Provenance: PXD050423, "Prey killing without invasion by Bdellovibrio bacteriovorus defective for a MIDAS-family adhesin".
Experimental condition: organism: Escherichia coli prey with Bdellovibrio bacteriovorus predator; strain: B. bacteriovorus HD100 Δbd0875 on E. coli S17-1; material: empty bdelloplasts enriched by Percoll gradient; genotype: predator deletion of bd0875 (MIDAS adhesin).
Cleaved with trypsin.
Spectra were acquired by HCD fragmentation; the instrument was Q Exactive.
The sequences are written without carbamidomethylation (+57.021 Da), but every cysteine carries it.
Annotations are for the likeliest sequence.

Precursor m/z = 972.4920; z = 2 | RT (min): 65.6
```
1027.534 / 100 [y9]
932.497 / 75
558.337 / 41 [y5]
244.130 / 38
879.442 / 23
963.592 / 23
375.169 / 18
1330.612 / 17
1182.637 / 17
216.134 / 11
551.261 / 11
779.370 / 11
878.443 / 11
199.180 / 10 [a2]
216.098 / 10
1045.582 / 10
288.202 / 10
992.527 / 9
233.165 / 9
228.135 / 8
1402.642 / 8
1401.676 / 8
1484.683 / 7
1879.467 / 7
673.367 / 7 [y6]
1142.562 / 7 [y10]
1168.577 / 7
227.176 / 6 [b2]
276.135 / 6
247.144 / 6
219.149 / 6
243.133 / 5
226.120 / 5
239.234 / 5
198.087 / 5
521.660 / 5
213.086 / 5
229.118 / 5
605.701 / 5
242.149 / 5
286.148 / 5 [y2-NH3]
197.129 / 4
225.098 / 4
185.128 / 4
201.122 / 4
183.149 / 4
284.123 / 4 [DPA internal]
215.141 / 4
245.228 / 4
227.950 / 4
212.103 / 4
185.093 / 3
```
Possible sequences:
1. LLNTTAGMDPAWDAAIQR | 90%
Modifications: none
Theoretical neutral mass: 1942.9571 Da
Precursor error: +6.4 ppm
Explained intensity: 29%
Bond coverage: 5 of 17